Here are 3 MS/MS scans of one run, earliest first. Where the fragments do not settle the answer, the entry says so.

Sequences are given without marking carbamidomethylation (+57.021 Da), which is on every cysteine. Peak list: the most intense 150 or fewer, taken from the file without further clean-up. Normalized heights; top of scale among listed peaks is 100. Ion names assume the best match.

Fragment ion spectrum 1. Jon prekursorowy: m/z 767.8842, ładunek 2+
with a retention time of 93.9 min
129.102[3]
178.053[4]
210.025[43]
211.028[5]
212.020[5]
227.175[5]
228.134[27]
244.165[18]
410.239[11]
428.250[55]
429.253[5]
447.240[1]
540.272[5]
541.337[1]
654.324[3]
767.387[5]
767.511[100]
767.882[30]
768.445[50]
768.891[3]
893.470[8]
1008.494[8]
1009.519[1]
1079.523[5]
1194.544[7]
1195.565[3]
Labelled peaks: 244.165 is y2 | 893.470 is y7 | 447.240 is y7++ | 1008.494 is y8 | 1079.523 is y9 | 540.272 is y9++ | 1194.544 is y10 | 654.324 is y11++ | 228.134 is b2 | 129.102 is y1-H2O
Candidates:
- INIDAN[Deamidated]AMYRQPK, 98%
Intensity explained: 21%

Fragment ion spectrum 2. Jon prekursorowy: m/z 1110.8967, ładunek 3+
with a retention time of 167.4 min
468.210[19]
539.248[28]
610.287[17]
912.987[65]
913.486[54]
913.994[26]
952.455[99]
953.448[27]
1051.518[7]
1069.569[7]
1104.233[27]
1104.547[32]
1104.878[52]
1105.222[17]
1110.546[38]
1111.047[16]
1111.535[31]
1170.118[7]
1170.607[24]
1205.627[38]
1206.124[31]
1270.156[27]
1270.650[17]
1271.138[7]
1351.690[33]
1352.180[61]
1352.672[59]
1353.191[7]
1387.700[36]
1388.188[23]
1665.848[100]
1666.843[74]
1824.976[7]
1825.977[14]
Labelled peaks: 1824.976 is y17 | 912.987 is y17++ | 1170.118 is y22++ | 1205.627 is y23++ | 1270.156 is y24++ | 1351.690 is y25++ | 468.210 is b4-H2O | 539.248 is b5-H2O | 610.287 is b6-H2O | 1104.547 is parent-H2O+++ | 913.486 is y17++ isotope | 913.994 is y17++ 2nd isotope | 1104.878 is parent-H2O+++ isotope | 1105.222 is parent-H2O+++ 2nd isotope | 1206.124 is y23++ isotope | 1270.650 is y24++ isotope | 1352.180 is y25++ isotope | 1352.672 is y25++ 2nd isotope | 1825.977 is y17 isotope
Candidates:
- Q[Deamidated]LQDAAYEASDLAQPAQDLNLKVHTSAAFGR selected as M+1, 25%
- QLQDAAYEASDLAQPAQDLNLKVHTSAAFGR selected as M+2, 25%
- QLQ[Deamidated]DAAYEASDLAQPAQDLNLKVHTSAAFGR selected as M+1, 10%

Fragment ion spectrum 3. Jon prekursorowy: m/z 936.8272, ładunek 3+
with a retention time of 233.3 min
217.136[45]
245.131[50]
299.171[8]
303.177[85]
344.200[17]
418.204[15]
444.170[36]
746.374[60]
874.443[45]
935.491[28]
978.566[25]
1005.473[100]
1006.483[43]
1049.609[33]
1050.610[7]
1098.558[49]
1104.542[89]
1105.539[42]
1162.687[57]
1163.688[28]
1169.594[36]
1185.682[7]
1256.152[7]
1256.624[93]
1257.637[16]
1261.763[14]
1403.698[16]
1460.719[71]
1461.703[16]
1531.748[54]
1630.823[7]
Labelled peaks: 303.177 is y2 | 418.204 is y3 | 746.374 is y6 | 874.443 is y7 | 1005.473 is y8 | 1104.542 is y9 | 299.171 is b3 | 978.566 is b9 | 1049.609 is b10 | 1162.687 is b11 | 1261.763 is b12 | 444.170 is VDND internal | 1006.483 is y8 isotope | 1050.610 is b10 isotope | 1105.539 is y9 isotope | 1163.688 is b11 isotope
Candidates:
- AVQPLDRVVAIVDNDVVMQSQLDQR, 45%
- AVQPIDRVVAIVDNDVVMQSQLDQR, 45%

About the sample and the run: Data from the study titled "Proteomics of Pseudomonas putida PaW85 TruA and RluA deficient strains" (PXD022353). Organism: Pseudomonas putida KT2440. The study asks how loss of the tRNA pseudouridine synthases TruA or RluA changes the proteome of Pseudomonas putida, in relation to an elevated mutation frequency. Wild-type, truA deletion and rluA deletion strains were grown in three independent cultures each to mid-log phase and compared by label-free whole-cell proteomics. Recorded for this sample: strain: PaW85 (KT2440 isogenic); material: whole cells; genotype: wild type; medium: M9 glucose + casamino acids; time: mid-log phase. Proteins were cut into peptides with trypsin. For these measurements the instrument was LTQ Orbitrap XL.